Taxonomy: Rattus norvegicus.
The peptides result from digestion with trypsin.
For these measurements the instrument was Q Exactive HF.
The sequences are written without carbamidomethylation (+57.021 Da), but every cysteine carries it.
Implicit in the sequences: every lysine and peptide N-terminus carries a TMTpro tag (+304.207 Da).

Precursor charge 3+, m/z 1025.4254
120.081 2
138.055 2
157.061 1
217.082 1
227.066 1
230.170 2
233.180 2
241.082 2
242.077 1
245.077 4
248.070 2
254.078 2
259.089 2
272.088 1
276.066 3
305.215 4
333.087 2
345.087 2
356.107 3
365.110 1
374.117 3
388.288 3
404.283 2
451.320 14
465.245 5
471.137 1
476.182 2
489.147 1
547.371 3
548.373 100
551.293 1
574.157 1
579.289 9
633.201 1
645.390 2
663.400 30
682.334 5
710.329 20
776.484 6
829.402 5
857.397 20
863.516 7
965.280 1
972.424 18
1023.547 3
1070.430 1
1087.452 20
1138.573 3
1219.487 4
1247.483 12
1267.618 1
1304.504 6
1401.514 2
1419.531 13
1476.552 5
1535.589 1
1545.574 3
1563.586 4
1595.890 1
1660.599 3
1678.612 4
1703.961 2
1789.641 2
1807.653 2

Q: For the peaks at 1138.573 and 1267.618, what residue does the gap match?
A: Gap: 129.045 | Match: glutamate (E) | Residue mass: 129.043

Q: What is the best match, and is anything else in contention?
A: CNMFDDCGDGSDEEDCSIDPK
Estimated probability: 99%

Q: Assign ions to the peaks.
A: 120.081: F immonium, 217.082: int(DE-28), 227.066: int(DE-18), 245.077: int(DE), 248.070: int(CS), 276.066: int(DC), 305.215: cleaved tag, 333.087: int(DCG), 356.107: int(DEE-18), 374.117: int(DEE), 451.320: y1, 465.245: b1, 476.182: int(DCSI), 489.147: int(DEED), 548.373: y2, 551.293: a2, 579.289: b2, 645.390: y3-18, 663.400: y3, 682.334: a3, 710.329: b3, 776.484: y4, 829.402: a4, 857.397: b4, 863.516: y5, 972.424: b5, 1023.547: y6, 1070.430: b6-17, 1087.452: b6, 1138.573: y7, 1219.487: a7, 1247.483: b7, 1267.618: y8, 1304.504: b8, 1401.514: b9-18, 1419.531: b9, 1476.552: b10, 1535.589: a11, 1545.574: b11-18, 1563.586: b11, 1660.599: b12-18, 1678.612: b12, 1789.641: b13-18, 1807.653: b13

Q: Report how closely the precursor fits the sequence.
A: Expected m/z 1025.4254; deviation 0.0 ppm.

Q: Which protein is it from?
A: Prolow-density lipoprotein receptor-related protein 1 (Lrp1, G3V928), residues 3762 to 3782.

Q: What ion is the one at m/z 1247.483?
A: The identity of the m/z 1247.483 peak is b7: the first 7 residues (CNMFDDC), charge 1+.